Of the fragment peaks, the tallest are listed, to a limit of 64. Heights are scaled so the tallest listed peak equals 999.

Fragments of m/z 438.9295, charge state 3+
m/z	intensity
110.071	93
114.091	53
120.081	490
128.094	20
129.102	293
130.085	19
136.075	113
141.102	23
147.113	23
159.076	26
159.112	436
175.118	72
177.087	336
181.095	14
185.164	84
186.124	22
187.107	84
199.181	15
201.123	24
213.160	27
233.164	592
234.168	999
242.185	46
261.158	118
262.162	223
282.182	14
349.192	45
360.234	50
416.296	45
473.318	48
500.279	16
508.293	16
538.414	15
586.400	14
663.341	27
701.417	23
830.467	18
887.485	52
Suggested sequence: SVLKEGDILK[+57.0215]R
Certainty: moderate
Neutral mass: 1313.767 Da
Peak identities:
159.112	a_2
175.118	y_1
187.107	b_2
282.182	b_3-H2O
360.234	y_2
473.318	y_3
508.293	y_8^2
586.400	y_4
701.417	y_5
887.485	y_7

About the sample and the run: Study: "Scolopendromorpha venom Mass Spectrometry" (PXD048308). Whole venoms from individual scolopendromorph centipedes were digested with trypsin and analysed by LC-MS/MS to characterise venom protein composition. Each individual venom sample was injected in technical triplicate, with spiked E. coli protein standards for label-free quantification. Enzymatic digestion was performed using trypsin. The experiment used Q Exactive HF as its mass spectrometer.